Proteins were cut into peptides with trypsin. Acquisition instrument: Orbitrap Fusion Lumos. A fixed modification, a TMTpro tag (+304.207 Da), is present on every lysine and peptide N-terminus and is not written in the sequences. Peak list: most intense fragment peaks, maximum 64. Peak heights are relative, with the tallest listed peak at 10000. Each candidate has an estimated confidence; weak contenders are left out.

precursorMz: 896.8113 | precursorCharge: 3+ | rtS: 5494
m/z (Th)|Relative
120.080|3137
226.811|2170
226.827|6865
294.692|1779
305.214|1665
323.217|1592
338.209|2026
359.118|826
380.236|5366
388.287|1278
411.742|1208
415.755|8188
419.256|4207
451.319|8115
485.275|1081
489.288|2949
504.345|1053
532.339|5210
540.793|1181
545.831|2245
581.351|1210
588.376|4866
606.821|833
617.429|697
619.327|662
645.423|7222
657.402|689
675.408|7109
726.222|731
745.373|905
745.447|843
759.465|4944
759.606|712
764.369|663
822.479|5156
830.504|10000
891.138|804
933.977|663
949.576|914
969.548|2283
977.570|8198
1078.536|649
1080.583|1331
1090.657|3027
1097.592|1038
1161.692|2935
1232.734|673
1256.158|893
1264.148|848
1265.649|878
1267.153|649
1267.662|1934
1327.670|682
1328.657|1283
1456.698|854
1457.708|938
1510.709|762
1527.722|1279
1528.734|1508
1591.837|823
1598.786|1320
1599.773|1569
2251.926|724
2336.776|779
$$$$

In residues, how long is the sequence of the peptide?
18 residues in total.

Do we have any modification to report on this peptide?
Modifications to report: none.

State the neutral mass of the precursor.
A neutral mass of 2687.412 Da follows from (m/z − 1.00728) × 3.

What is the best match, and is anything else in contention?
NLINAFLAAEDDQFFSHK
Conf.: very high, 99%

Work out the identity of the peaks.
451.319: y1 | 588.376: y2 | 294.692: y2(2+) | 675.408: y3 | 338.209: y3(2+) | 822.479: y4 | 411.742: y4(2+) | 969.548: y5 | 485.275: y5(2+) | 1097.592: y6 | 606.821: y7(2+) | 1327.670: y8 | 1456.698: y9 | 1527.722: y10 | 764.369: y10(2+) | 1598.786: y11 | 419.256: b1 | 532.339: b2 | 645.423: b3 | 759.465: b4 | 830.504: b5 | 977.570: b6 | 1090.657: b7 | 1161.692: b8 | 1232.734: b9 | 1591.837: b12 | 657.402: y3-H2O | 1080.583: y6-NH3 | 540.793: y6-NH3(2+) | 1510.709: y10-NH3 | 504.345: a2 | 617.429: a3 | 949.576: a6 | 891.138: precursor-NH3(3+) | 359.118: int(DDQ) | 120.080: Imm-F | 305.214: intact tag | 1457.708: y9 M+1 | 1528.734: y10 M+1

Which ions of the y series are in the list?
y1, y2, y3, y4, y5, y6, y7, y8, y9, y10 and y11.